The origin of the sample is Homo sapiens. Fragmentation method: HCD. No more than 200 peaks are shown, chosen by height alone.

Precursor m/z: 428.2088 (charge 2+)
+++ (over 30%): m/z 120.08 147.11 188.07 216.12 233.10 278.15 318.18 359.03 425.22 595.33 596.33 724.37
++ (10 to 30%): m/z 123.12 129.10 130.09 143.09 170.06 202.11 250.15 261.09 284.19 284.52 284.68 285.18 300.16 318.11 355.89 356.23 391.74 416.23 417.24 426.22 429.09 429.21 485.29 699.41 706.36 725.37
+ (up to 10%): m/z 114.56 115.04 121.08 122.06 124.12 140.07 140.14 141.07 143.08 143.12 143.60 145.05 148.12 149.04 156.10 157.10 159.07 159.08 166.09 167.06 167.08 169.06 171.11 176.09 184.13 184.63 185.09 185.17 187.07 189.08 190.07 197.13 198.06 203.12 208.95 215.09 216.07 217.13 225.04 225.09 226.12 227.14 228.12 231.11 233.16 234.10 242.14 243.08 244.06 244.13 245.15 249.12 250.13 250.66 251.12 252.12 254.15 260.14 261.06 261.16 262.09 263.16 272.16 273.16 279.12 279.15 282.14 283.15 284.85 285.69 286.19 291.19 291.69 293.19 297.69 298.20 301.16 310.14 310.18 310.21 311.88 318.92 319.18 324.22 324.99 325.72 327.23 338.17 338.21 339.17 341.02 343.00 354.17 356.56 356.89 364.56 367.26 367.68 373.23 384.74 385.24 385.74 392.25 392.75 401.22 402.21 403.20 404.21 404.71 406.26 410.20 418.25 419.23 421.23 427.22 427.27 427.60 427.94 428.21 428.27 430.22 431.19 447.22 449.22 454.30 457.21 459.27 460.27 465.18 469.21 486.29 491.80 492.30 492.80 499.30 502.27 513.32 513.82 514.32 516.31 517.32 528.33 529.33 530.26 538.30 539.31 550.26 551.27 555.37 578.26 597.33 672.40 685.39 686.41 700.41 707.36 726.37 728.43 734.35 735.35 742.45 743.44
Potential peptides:
1. MEGIFMK: 99%
Modifications: none | Theoretical neutral mass: 854.4030 Da | Bond coverage: 6 of 6 | Protein match: Stromal cell-derived factor 2 (SDF2, Q99470) | Protein positions: 191-197 | Stretches of unproven order: none
Fragment matches: 595.33 y5; 724.37 y6; 233.10 a2; 425.22 y3; 278.15 y2; 318.18 int(GIF); 120.08 F immonium; 596.33 y5 isotope; 147.11 y1; 725.37 y6 isotope; 261.09 b2; 129.10 y1-H2O; 706.36 y6-H2O; 300.16 int(EGI); 130.09 y1-NH3; 426.22 y3 isotope; 318.11 b3; 447.22 int(EGIF); 707.36 y6-H2O isotope; 319.18 int(GIF) isotope; 260.14 y2-H2O; 234.10 a2 isotope; 403.20 a4; 279.15 y2 isotope; 538.30 y4; 282.14 int(EGI-H2O); 597.33 y5 2nd isotope; 726.37 y6 2nd isotope; 262.09 b2 isotope; 578.26 b5; 301.16 int(EGI) isotope; 121.08 F immonium isotope; 431.19 b4; 243.08 b2-H2O; 428.21 precursor++; 449.22 int(GIFM); 148.12 y1 isotope; 283.15 int(EGI-H2O) isotope; 539.31 y4 isotope